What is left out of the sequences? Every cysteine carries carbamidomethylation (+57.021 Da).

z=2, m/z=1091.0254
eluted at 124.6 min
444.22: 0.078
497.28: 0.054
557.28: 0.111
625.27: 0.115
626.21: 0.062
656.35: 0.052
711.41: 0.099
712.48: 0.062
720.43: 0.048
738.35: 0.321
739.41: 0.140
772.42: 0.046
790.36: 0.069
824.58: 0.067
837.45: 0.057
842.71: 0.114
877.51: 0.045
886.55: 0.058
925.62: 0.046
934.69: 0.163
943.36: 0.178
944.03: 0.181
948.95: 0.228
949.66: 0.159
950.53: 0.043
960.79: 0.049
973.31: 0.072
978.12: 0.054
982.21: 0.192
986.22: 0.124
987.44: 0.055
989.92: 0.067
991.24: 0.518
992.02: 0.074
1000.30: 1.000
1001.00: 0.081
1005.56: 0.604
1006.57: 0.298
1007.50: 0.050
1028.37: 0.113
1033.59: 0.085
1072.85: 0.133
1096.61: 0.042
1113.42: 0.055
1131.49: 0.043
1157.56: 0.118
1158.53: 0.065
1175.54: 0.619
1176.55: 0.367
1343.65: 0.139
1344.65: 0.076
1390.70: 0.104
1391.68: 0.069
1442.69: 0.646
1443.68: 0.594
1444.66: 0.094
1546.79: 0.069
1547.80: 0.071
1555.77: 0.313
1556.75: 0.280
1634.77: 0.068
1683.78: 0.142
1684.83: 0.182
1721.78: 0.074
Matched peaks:
y4 497.28
y9 1006.57
y15 1634.77
y16 1721.78
y19^2 989.92
y20^2 1033.59
b9 790.36
b11 1028.37
b12 1175.54
b14 1343.65
b15 1442.69
b16 1555.77
b17 1684.83
b18^2 886.55
b19^2 944.03
b9-H2O 772.42
b12-H2O 1157.56
y9 iso1 1007.50
b12 iso1 1176.55
b14 iso1 1344.65
b15 iso1 1443.68
b16 iso1 1556.75
Plausible peptides: {"N[+0.9840]SGSLSSGVHTFPAVLQ[+0.9840]SDLY": "moderate, 70%", "N[+0.9840]SGSLSSGVHTFPAVLQSDLY as its M+1 isotope": "very weak, 30%"}
Precursor neutral mass: 2180.036 Da

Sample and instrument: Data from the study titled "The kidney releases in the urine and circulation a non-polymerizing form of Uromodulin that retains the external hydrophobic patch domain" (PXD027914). The sample comes from Homo sapiens. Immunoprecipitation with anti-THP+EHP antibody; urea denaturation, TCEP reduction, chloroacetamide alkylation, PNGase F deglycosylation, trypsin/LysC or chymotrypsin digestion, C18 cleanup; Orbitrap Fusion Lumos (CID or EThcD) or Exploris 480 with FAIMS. Sample conditions: method: Orbitrap Fusion Lumos, chymotrypsin digest, CID. The digestion used chymotrypsin. Precursor fragmentation: CID. MS2 resolution: low (0.5 m/z tolerance).